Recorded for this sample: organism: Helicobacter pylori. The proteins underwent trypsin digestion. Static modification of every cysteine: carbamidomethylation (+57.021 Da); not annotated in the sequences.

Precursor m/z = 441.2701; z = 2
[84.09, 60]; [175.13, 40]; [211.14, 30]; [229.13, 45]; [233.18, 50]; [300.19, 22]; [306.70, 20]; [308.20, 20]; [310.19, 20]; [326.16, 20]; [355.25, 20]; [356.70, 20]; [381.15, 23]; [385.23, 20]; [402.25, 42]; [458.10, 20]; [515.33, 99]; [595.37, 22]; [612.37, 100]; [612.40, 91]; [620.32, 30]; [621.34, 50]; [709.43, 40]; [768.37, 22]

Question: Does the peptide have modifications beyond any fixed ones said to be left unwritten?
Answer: Negative.

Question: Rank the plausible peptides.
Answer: TAPPLLNR
Assignment confidence: confident

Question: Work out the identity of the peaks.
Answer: 402.25 y3 | 515.33 y4 | 612.37 y5 | 306.70 y5++ | 709.43 y6 | 385.23 y3-NH3 | 595.37 y5-NH3

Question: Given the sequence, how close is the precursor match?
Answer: Calculated m/z: 441.2638; error: +14.3 ppm.

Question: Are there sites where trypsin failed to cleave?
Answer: None were missed.